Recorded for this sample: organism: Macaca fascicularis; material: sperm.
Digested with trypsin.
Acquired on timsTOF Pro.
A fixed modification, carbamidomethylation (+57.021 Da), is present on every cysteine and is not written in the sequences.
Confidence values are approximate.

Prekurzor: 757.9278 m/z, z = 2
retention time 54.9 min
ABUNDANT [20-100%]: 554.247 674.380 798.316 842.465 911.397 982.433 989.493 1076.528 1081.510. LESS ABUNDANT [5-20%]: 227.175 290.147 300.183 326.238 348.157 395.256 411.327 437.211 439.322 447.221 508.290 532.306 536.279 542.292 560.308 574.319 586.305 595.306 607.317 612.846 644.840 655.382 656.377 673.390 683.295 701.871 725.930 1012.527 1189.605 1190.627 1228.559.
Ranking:
1) LLVISM(+15.99)PASLGELR | strong, 90%
Formula: C67H119N17O20S; Monoisotopic mass: 1513.8538 Da; Precursor error: -8.4 ppm; Matched intensity: 50%; Backbone bonds with an ion: 6 of 13; Residues the ladder does not order: P7-A8, S9-R14
Labelled peaks:
* 674.380 = y6
* 842.465 = y8
* 989.493 = y9
* 1076.528 = y10
* 1189.605 = y11
* 595.306 = y11^2
* 644.840 = y12^2
* 227.175 = b2
* 326.238 = b3
* 439.322 = b4
* 673.390 = b6
* 1012.527 = y10-CH4SO
* 586.305 = y11-H2O^2
* 612.846 = y12-CH4SO^2
* 655.382 = b6-H2O
* 411.327 = a4
* 725.930 = p-CH4SO^2
* 348.157 = int(ISM(+15.99))
* 447.221 = int(VISM(+15.99))